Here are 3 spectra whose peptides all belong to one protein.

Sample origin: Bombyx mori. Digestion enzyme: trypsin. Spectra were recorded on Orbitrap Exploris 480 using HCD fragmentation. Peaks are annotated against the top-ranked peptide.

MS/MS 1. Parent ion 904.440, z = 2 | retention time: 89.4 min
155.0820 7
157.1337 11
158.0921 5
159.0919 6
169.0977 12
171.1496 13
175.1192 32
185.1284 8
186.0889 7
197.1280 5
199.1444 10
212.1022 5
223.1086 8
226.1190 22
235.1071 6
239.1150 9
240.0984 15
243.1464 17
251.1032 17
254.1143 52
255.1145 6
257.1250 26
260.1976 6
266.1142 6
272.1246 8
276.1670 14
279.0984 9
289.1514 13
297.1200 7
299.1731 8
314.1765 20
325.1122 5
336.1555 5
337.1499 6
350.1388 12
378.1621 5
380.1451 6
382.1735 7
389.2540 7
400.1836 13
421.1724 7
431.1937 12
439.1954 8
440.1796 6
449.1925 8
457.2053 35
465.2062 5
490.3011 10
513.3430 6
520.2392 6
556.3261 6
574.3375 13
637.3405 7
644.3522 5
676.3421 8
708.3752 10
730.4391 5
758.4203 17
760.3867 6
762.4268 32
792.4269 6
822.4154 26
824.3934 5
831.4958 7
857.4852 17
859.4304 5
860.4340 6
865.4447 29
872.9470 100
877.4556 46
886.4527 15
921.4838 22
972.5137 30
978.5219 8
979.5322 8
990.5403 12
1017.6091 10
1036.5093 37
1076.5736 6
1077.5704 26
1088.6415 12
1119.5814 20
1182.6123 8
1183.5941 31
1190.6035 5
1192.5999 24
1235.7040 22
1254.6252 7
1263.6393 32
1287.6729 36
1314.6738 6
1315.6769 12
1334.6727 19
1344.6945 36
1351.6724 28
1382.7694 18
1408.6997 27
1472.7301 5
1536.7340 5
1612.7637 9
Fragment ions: y1 at 175.1192, y2 at 276.1670, y3 at 389.2540, y4 at 490.3011, y5 at 637.3405, y6 at 708.3752, y7 at 822.4154, y8 at 921.4838, y9 at 1036.5093, y10 at 1183.5941, y11 at 1254.6252, y12 at 1351.6724, y12 2+ at 676.3421, y13 at 1408.6997, y14 at 1536.7340, b2 at 272.1246, b3 at 400.1836, b4 at 457.2053, y1-NH3 at 158.0921, y7-CH4SO at 758.4203, y8-CH4SO at 857.4852, y9-CH4SO at 972.5137, y10-CH4SO at 1119.5814, y12-CH4SO at 1287.6729, y13-CH4SO at 1344.6945, y15-NH3 2+ at 824.3934, b2-H2O at 254.1143, b3-H2O at 382.1735, b4-H2O at 439.1954, b4-NH3 at 440.1796, GPA internal at 226.1190, PAFD internal at 431.1937
Peptide: [Acetyl]-TQQGPAFDVNAM[Oxidation]TLTR
Confidence: 0.99

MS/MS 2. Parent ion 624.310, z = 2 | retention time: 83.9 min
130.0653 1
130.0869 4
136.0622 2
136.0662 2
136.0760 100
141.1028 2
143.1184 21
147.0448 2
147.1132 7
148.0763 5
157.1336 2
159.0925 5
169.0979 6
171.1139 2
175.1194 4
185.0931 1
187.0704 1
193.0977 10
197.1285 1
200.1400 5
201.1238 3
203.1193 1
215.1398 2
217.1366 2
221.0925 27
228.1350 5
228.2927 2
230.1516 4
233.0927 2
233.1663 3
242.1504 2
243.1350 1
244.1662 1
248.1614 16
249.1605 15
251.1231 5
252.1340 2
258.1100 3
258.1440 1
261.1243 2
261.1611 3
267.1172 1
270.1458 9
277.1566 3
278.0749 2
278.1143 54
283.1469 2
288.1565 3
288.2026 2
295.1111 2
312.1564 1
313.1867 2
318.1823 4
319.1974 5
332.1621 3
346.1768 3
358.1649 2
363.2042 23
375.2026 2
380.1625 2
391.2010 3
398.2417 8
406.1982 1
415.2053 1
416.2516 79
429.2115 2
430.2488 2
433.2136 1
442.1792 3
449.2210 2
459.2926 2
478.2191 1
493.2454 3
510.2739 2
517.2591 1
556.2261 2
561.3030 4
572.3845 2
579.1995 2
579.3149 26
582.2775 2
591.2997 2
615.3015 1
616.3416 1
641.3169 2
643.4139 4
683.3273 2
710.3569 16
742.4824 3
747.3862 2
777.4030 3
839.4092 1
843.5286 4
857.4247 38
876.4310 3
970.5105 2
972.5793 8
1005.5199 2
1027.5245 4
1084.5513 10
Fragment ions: y1 at 147.1132, y2 at 248.1614, y3 at 319.1974, y4 at 416.2516, y5 at 579.3149, y6 at 710.3569, y7 at 857.4247, y7 2+ at 429.2115, y8 at 970.5105, y9 at 1027.5245, y10 at 1084.5513, b2 at 221.0925, b3 at 278.1143, b4 at 391.2010, y1-NH3 at 130.0869, y2-H2O at 230.1516, y4-H2O at 398.2417, y5-H2O at 561.3030, y7-H2O at 839.4092, a2 at 193.0977, a4 at 363.2042, precursor-H2O 2+ at 615.3015, PA-CO internal at 141.1028, GI-CO internal at 143.1184, PA internal at 169.0979, GI internal at 171.1139, GGI internal at 228.1350, IF-CO internal at 233.1663, PAT-H2O internal at 252.1340, YP internal at 261.1243, IF internal at 261.1611, MY-CO internal at 267.1172, PAT internal at 270.1458, MY internal at 295.1111, GIF internal at 318.1823, YPA internal at 332.1621, GGIF internal at 375.2026, FMY internal at 442.1792, GIFM internal at 449.2210, immonium Y at 136.0760
Peptide: YGGIFMYPATK
Confidence: 0.99
Likely also present: YLETVAIQIAK (2+), giving b2 at 277.1566, b3 at 406.1982, y4 at 459.2926, y6 at 643.4139, y7 at 742.4824, y8 at 843.5286, y9 at 972.5793

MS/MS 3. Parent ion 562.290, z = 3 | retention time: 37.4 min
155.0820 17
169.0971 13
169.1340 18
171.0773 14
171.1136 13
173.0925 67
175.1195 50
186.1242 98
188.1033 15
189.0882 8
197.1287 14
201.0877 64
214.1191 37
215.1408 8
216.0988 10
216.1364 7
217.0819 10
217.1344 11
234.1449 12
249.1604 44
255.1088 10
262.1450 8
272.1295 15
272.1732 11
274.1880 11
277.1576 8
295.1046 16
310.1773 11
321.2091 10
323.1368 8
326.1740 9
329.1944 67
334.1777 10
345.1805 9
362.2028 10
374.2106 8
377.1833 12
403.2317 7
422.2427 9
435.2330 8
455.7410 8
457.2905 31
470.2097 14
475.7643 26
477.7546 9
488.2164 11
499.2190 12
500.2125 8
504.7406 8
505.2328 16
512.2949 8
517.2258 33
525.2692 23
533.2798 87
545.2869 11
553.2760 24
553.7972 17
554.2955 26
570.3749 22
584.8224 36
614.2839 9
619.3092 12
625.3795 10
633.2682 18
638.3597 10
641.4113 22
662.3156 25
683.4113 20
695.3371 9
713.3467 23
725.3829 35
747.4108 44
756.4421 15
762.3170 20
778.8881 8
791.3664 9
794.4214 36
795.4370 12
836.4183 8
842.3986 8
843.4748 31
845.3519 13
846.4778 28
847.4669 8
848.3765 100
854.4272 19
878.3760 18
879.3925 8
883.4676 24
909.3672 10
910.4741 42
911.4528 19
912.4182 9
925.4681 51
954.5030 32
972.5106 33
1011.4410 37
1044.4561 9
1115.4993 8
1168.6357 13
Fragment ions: y1 at 175.1195, y3 at 329.1944, y4 at 457.2905, y5 at 570.3749, y6 at 641.4113, y6 2+ at 321.2091, y7 at 756.4421, y8 at 843.4748, y8 2+ at 422.2427, y9 at 972.5106, y11 at 1168.6357, y11 2+ at 584.8224, y15 2+ at 778.8881, b2 at 216.1364, b3 at 345.1805, b3 2+ at 173.0925, b5 at 517.2258, b6 at 614.2839, b7 at 713.3467, b8 at 842.3986, b10 at 1044.4561, b11 at 1115.4993, y9-H2O at 954.5030, y9-H2O 2+ at 477.7546, b5-H2O at 499.2190, b7-H2O at 695.3371, PVE internal at 326.1740
Peptide: KSEGDPVESDALKPGR
Confidence: 0.99
Likely also present: AEAESLYQSK (2+), giving b2 at 201.0877, y2 at 234.1449, y3 at 362.2028, y4 at 525.2692, y6 at 725.3829, y7 at 854.4272, y8 at 925.4681

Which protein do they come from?
Fructose-1,6-bisphosphatase isozyme 2 (732915, Q1HQ57).

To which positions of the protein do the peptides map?
TQQGPAFDVNAMTLTR (2-17), KSEGDPVESDALKPGR (145-160), YGGIFMYPATK (262-272).

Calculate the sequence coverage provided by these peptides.
The protein has 336 residues and they cover 43 of them (13%).